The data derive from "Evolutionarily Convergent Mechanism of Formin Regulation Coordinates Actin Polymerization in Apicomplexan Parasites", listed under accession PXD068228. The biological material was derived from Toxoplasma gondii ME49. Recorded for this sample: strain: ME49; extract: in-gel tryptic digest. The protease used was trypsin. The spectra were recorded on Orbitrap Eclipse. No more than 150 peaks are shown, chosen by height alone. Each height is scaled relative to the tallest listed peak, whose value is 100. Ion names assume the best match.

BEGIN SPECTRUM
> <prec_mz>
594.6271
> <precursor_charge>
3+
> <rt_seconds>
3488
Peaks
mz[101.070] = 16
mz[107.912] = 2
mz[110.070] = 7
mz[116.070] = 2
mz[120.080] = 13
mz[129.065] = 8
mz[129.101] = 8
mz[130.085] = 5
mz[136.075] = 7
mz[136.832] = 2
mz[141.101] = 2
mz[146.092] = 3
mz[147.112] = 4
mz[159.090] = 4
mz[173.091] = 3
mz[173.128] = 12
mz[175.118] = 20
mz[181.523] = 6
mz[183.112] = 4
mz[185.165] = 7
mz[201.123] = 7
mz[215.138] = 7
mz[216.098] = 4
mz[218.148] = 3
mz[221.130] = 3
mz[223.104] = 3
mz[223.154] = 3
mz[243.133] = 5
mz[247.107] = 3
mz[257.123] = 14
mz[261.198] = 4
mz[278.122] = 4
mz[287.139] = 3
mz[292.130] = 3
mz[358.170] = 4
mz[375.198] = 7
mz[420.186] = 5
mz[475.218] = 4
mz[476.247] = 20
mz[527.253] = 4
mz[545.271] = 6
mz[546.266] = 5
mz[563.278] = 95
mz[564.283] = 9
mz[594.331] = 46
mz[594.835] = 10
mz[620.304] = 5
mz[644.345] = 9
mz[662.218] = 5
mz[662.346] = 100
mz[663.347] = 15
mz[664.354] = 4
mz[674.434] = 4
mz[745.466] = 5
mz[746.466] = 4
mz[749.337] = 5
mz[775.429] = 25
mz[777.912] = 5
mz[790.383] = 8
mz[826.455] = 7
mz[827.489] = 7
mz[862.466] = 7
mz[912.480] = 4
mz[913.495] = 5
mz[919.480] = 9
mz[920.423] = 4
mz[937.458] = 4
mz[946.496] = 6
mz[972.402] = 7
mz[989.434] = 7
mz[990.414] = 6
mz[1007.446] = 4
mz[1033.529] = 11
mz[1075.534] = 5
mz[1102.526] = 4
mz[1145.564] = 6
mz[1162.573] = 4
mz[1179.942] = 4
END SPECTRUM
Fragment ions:
* 175.12 = y1 +R
* 375.20 = y3 +AE
* 476.25 = y4 +T
* 563.28 = y5 +S
* 662.35 = y6 +V
* 775.43 = y7 +I
* 862.47 = y8 +S
* 919.48 = y9 +G
* 1033.53 = y10 +N
* 1162.57 = y11 +E
* 129.07 = b2 +GA
* 257.12 = b3 +Q
* 420.19 = b4 +Y
* 620.30 = b6 +SL
* 749.34 = b7 +E
* 920.42 = b9 +NG
* 1007.45 = b10 +S
* 287.14 = y2-NH3
* 358.17 = y3-NH3
* 545.27 = y5-H2O
* 644.35 = y6-H2O
* 1145.56 = y11-NH3
* 989.43 = b10-H2O
* 990.41 = b10-NH3
* 1102.53 = b11-H2O
* 101.07 = a2
* 173.09 = int TA
* 173.13 = int SL-CO
* 183.11 = int SL-H2O
* 201.12 = int SL
* 215.14 = int LE-CO
* 243.13 = int LE
* 292.13 = int QY
* 136.08 = imm. Y
* 564.28 = y5 M+1
* 663.35 = y6 M+1
* 664.35 = y6 M+2
Rank 1: GAQYSLENGSIVSTAER [99%]
PTMs: none
Calculated monoisotopic mass: 1780.8592 Da
Precursor error: +0.2 ppm
Share of listed intensity explained: 67%
Backbone bonds with an ion: 13 of 16
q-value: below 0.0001
Protein match: Uncharacterized protein (TGME49_309600, A0A125YR84)
Location: 182-198
Species: Toxoplasma gondii